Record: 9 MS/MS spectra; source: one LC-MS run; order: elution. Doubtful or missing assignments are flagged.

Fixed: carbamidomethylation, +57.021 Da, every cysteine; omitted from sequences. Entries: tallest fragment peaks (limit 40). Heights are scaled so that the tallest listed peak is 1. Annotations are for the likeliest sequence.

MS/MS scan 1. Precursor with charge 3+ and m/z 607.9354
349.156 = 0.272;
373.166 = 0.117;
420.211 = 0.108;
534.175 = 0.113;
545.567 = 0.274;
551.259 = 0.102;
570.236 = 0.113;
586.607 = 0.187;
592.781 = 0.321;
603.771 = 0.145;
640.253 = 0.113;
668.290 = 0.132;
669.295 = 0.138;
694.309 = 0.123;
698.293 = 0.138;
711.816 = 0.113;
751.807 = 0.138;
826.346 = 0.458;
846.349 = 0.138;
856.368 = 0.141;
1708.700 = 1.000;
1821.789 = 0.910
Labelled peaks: y8^2+ at 420.211, y10^2+ at 551.259, y17^3+ at 570.236, y12^2+ at 668.290, y13^2+ at 711.816, y16^2+ at 826.346, y17-17^2+ at 846.349, y17 at 1708.700, precursor at 1821.789
Proposed sequence: LGGGDSSM(ox)FDSHPGSQAR
Match probability: 0.90

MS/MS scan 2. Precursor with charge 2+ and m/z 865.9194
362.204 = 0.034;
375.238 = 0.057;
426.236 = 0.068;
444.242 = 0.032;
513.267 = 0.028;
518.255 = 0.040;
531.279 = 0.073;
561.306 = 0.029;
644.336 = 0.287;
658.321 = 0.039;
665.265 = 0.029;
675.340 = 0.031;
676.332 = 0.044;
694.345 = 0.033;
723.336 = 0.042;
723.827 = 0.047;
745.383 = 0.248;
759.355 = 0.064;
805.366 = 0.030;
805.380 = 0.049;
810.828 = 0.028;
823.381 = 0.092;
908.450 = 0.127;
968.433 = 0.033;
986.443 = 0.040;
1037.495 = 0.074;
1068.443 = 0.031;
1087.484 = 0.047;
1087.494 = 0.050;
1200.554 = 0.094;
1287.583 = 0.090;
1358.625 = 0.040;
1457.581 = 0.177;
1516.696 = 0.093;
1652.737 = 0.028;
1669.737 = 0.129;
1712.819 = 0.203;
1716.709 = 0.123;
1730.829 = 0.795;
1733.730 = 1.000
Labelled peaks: y3 at 362.204, b5-18 at 426.236, b5 at 444.242, b6-18 at 513.267, b6 at 531.279, y6 at 644.336, b7-18 at 676.332, b7 at 694.345, y13^2+ at 723.336, y7 at 745.383, b8-18 at 805.380, b8 at 823.381, y8 at 908.450, b9-18 at 968.433, b9 at 986.443, y9 at 1037.495, b10 at 1087.494, y10 at 1200.554, y11 at 1287.583, y12 at 1358.625, y14 at 1516.696, precursor at 1730.829
Proposed sequence: TLASASYEYTPNASQK
Match probability: 0.99

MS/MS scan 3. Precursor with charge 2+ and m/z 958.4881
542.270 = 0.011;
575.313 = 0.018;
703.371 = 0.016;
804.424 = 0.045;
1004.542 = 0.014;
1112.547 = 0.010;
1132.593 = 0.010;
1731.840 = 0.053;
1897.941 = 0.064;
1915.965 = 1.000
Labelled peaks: b6 at 542.270, y5 at 575.313, y6 at 703.371, y7 at 804.424, y9 at 1004.542, b11 at 1112.547, y10 at 1132.593, y16 at 1731.840, precursor at 1915.965
Proposed sequence: ALGGGWNQQTVTQQQTAK
Match probability: 0.90

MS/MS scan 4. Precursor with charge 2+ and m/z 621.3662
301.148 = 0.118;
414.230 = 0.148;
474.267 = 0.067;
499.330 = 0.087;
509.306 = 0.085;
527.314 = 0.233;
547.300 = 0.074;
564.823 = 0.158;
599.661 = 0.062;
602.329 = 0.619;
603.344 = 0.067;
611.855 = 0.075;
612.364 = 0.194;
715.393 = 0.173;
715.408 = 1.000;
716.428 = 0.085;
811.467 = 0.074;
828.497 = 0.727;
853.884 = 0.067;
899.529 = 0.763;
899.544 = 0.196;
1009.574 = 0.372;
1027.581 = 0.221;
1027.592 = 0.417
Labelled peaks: TQA internal at 301.148, b4 at 414.230, y4 at 474.267, b5-18 at 509.306, b5 at 527.314, y10^2+ at 564.823, y5 at 602.329, precursor-18^2+ at 612.364, y6 at 715.408, y7-17 at 811.467, y7 at 828.497, y8 at 899.529, y9-18 at 1009.574, y9 at 1027.592
Proposed sequence: ITQAIIQDAIR
Match probability: 0.50
Also possible: LTQAIIQDAIR - 0.50

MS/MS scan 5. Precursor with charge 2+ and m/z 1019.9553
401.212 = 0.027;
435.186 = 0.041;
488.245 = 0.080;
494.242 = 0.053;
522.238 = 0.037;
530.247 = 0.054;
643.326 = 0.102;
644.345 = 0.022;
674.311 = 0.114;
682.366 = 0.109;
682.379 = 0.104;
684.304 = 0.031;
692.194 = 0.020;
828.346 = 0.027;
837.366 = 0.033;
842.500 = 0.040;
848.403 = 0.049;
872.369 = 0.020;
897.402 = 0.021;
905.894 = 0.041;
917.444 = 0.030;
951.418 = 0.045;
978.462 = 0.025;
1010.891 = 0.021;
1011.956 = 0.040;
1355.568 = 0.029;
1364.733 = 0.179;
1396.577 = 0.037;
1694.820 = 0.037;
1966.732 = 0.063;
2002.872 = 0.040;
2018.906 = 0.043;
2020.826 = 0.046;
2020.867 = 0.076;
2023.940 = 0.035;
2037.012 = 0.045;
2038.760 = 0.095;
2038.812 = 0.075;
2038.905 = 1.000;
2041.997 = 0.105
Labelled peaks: y3 at 401.212, y4 at 488.245, b5 at 530.247, b6 at 643.326, y6 at 674.311, y7 at 837.366, y16-17^2+ at 897.402, y16^2+ at 905.894, y8 at 951.418, y12 at 1396.577, precursor at 2038.905
Proposed sequence: IDTAELGDSWNYGESPER
Match probability: 0.90

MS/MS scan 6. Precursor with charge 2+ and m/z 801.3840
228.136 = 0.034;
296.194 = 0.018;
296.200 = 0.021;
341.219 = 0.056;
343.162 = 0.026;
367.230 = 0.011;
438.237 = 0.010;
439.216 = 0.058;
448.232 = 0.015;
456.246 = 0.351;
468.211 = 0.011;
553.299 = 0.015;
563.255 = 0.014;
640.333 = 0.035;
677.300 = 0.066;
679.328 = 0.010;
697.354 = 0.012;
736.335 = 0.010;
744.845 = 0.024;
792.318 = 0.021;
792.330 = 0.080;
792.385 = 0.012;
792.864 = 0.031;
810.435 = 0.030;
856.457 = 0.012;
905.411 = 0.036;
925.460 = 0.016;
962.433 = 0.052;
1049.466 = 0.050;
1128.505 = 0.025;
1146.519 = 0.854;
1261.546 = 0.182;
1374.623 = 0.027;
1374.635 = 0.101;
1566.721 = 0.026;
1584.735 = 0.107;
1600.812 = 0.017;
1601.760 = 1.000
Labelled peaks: b2 at 228.136, b3 at 341.219, NLD internal at 343.162, b4-18 at 438.237, b4-17 at 439.216, y3 at 448.232, b4 at 456.246, b5 at 553.299, y4 at 563.255, b6 at 640.333, y5 at 677.300, b7 at 697.354, y13-17^2+ at 736.335, y13^2+ at 744.845, y6 at 792.330, precursor-18^2+ at 792.385, precursor-17^2+ at 792.864, b8 at 810.435, y7 at 905.411, b9 at 925.460, y8 at 962.433, y9 at 1049.466, y10-18 at 1128.505, y10 at 1146.519, y11 at 1261.546, y12 at 1374.623, precursor at 1601.760
Proposed sequence: LNLDPSGLDNDSWR
Match probability: 0.99

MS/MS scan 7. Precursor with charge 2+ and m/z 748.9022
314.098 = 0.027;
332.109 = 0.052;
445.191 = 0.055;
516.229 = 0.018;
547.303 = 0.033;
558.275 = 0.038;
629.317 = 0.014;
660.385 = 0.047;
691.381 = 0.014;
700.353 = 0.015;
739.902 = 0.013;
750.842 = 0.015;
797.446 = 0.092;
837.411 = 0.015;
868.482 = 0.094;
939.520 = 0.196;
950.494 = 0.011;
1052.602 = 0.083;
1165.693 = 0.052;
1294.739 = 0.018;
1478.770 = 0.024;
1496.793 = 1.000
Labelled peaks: b3-18 at 314.098, b3 at 332.109, b4 at 445.191, y4 at 547.303, b5 at 558.275, b6 at 629.317, y5 at 660.385, y12^2+ at 691.381, b7 at 700.353, precursor-18^2+ at 739.902, y6 at 797.446, b8 at 837.411, y7 at 868.482, y8 at 939.520, b9 at 950.494, y9 at 1052.602, y10 at 1165.693, y11 at 1294.739, precursor at 1496.793
Proposed sequence: DSELIAAHLQMLR
Match probability: 0.99

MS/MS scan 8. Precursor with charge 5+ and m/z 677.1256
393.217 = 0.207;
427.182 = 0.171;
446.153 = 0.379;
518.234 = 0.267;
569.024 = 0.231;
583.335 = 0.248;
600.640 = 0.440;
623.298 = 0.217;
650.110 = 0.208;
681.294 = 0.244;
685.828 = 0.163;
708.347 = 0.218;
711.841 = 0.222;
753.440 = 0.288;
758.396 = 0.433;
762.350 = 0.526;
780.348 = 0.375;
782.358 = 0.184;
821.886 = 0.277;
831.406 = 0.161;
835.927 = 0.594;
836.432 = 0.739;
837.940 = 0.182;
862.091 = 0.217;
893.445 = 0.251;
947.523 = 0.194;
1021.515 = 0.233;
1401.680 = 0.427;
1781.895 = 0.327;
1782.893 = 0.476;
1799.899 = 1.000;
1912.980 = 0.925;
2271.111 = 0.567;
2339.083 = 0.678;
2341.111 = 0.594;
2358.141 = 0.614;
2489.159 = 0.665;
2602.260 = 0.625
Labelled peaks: SDNE internal at 446.153, y5 at 583.335, y17^3+ at 600.640, y7 at 753.440, b7-18 at 762.350, b7 at 780.348, y16^2+ at 835.927, y16^2+ 13C at 836.432, b8 at 893.445, y9 at 947.523, y19^2+ at 1021.515, y13 at 1401.680, y17-18 at 1781.895, y17-17 at 1782.893, y17 at 1799.899, y18 at 1912.980, y21 at 2271.111, y22-17 at 2341.111, y22 at 2358.141, y23 at 2489.159, y24 at 2602.260
Proposed sequence: VYSGLMELMSDNEIEGVLGHEMGHVALGHTR
Match probability: 0.90

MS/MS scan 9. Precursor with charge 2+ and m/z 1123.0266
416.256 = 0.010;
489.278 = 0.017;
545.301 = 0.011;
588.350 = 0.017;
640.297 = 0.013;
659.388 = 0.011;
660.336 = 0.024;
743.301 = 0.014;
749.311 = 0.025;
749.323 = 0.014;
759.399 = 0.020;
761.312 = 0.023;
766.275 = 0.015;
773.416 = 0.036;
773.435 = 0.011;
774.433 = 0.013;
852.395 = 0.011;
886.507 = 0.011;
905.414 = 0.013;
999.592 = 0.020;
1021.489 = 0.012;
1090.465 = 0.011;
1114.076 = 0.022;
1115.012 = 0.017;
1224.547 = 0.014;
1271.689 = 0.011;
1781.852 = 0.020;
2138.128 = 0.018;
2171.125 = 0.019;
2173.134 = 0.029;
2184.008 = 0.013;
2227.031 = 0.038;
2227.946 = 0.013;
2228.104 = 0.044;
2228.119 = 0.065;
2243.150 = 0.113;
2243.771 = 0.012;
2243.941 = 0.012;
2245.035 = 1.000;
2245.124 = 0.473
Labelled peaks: y4 at 416.256, y5 at 545.301, y6 at 660.336, y7 at 759.399, b8 at 852.395, b9-18 at 905.414, y9 at 1021.489, b12 at 1224.547, precursor at 2245.035
Proposed sequence: GYGTLQTMAATEMMVDEIAGR
Match probability: 0.90

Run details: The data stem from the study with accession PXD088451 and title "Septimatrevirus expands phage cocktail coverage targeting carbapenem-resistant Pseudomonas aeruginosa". Digestion of the proteins employed trypsin. Data acquired on timsTOF HT.